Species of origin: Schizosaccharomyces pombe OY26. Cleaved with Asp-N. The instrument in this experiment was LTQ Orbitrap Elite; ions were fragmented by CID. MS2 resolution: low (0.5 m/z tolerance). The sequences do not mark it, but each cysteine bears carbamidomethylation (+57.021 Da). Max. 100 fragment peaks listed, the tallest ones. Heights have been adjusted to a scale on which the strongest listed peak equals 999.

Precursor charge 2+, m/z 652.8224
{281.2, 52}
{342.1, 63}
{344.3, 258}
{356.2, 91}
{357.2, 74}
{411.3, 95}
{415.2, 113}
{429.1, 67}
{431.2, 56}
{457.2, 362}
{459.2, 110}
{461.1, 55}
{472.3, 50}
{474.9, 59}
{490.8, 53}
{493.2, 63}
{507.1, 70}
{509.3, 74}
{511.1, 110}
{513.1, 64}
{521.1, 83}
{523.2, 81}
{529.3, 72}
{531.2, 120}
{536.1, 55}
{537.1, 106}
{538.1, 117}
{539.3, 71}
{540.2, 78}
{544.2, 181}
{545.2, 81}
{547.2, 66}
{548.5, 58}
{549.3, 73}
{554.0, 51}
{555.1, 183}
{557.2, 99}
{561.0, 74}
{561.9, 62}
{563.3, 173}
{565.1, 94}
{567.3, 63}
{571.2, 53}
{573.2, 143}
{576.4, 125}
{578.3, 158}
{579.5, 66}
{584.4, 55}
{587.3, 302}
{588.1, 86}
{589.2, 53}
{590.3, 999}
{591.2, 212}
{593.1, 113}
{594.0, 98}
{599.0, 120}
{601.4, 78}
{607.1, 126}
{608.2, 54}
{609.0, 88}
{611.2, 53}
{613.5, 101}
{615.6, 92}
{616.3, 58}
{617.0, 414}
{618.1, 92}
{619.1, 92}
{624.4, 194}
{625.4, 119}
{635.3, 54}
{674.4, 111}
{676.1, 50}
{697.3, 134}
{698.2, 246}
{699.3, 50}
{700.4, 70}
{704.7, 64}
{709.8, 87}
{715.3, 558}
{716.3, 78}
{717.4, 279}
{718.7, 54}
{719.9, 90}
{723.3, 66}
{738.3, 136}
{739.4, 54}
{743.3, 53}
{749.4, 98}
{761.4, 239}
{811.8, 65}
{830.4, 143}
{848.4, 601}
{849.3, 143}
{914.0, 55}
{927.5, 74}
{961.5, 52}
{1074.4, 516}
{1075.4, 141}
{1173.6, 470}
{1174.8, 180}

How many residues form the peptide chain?
12 residues in total.

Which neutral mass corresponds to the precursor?
1303.630 Da, where the mass equals 2 times (m/z − 1.00728).

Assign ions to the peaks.
493.2 is y4, 590.3 is y5, 761.4 is y7, 848.4 is y8, 961.5 is y9, 457.2 is b4, 544.2 is b5, 715.3 is b7, 927.5 is b9, 1173.6 is b11, 743.3 is y7-H2O, 830.4 is y8-H2O, 697.3 is b7-H2O, 698.2 is b7-NH3, 429.1 is a4, 1074.4 is b10 or y10, 545.2 is b5 iso1, 591.2 is y5 iso1, 699.3 is b7-NH3 iso1, 716.3 is b7 iso1, 849.3 is y8 iso1

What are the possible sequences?
DDLLSGNPDFVI (confident)

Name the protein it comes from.
tRNA threonylcarbamoyladenosine dehydratase (tcd1, O13861), residues 194 to 205.

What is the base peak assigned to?
Peak m/z 590.3 -> y5: the last 5 residues (PDFVI), charge 1+.